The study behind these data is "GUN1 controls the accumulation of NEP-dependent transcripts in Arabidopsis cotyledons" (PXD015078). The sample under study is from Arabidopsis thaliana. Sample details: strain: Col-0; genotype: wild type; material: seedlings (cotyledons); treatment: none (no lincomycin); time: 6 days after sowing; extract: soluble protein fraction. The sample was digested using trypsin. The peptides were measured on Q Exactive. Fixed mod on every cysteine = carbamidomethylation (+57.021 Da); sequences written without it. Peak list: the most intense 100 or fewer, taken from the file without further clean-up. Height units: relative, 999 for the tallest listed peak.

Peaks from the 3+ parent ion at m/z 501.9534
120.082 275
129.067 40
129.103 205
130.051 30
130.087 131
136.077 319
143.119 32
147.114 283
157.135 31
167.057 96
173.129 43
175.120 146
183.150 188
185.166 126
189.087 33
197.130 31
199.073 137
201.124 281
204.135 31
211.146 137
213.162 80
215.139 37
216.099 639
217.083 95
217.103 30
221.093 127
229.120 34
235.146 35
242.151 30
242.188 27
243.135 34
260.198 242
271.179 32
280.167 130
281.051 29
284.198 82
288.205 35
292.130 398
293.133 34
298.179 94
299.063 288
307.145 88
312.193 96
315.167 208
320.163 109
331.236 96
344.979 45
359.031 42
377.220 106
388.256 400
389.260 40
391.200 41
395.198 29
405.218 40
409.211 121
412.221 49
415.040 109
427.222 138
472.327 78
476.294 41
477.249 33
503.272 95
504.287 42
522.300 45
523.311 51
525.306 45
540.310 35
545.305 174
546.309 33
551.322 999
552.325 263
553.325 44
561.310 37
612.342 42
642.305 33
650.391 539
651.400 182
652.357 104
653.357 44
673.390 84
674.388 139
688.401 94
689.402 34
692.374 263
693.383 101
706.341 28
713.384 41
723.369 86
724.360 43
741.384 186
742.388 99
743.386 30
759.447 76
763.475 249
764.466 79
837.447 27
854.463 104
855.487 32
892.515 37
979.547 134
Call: TNVPLSELVYGALK
Reliability: confident
Close rivals: -
Modified residues: none; Theoretical neutral mass: 1502.8344 Da; Explained intensity: 70%; Bonds covered: 12 of 13; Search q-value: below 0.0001; Observed mass: 1502.838 Da; Residues the ladder does not order: T1-N2
Peak identities: 551.322: y5; 216.099: b2; 650.391: y6; 388.256: y4; 292.130: internal-YGA; 136.077: Imm-Y; 147.114: y1; 201.124: internal-LS; 552.325: y5+i; 763.475: y7; 260.198: y2; 315.167: b3; 129.103: y1-H2O; 183.150: internal-PL-CO; 741.384: b7; 651.400: y6+i; 427.222: internal-PLSE; 211.146: internal-PL; 199.073: b2-NH3; 979.547: y9; 130.087: y1-NH3; 280.167: internal-PLS-H2O; 221.093: internal-YG; 185.166: internal-LV-CO; 320.163: internal-VYG; 854.463: b8; 742.388: b7+i; 331.236: y3; 217.083: internal-SE; 298.179: internal-PLS; 723.369: b7-H2O; 213.162: internal-LV; 412.221: b4; 525.306: b5; 553.325: y5+2i; 173.129: internal-LS-CO; 724.360: b7-NH3; 612.342: b6; 391.200: internal-VYGA; 713.384: a7; 389.260: y4+i; 405.218: internal-YGAL; 129.067: internal-GA; 215.139: internal-EL-CO; 892.515: y8; 293.133: internal-YGA+i; 243.135: internal-EL; 189.087: internal-SE-CO; 197.130: internal-VP; 217.103: b2+i; 242.151: internal-GAL; 743.386: b7+2i; 395.198: b4-NH3; 837.447: b8-NH3; 242.188: y2-H2O